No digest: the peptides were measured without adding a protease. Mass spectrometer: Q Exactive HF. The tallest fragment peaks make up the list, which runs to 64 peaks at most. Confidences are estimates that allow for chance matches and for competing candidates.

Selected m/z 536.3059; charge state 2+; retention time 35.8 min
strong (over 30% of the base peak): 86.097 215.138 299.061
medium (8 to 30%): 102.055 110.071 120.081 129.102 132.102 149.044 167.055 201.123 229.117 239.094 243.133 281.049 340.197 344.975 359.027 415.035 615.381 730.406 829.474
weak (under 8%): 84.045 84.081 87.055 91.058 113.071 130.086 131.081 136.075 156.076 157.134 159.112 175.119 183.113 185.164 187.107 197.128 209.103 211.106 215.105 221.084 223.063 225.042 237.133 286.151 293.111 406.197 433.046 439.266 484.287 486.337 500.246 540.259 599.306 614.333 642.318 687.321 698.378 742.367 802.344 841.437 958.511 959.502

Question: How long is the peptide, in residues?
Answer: Residue count: 9.

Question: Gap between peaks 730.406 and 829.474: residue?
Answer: The gap is 99.068, which matches valine (V), residue mass 99.068.

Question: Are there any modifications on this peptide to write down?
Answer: No, nothing to report.

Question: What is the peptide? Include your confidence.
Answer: LEVDERVVL (confidence 0.99)

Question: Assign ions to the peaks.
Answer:
- 84.045: E-H2O immonium
- 86.097: L/I immonium
- 102.055: E immonium
- 132.102: y1
- 201.123: int. EV-CO
- 211.106: int. EV-H2O
- 215.138: a2
- 229.117: int. EV
- 243.133: b2
- 286.151: int. ER
- 484.287: int. ERVV
- 486.337: y4
- 500.246: int. VDER
- 615.381: y5
- 730.406: y6
- 742.367: b6
- 829.474: y7
- 841.437: b7
- 958.511: y8

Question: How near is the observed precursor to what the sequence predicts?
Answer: The mass error is +0.1 ppm, as the calculated m/z is 536.3059.

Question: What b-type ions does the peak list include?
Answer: b2, b6 and b7.

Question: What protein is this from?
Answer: 5-oxoprolinase (OPLAH, O14841), residues 134 to 142.

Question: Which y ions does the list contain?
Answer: y1, y4, y5, y6, y7 and y8.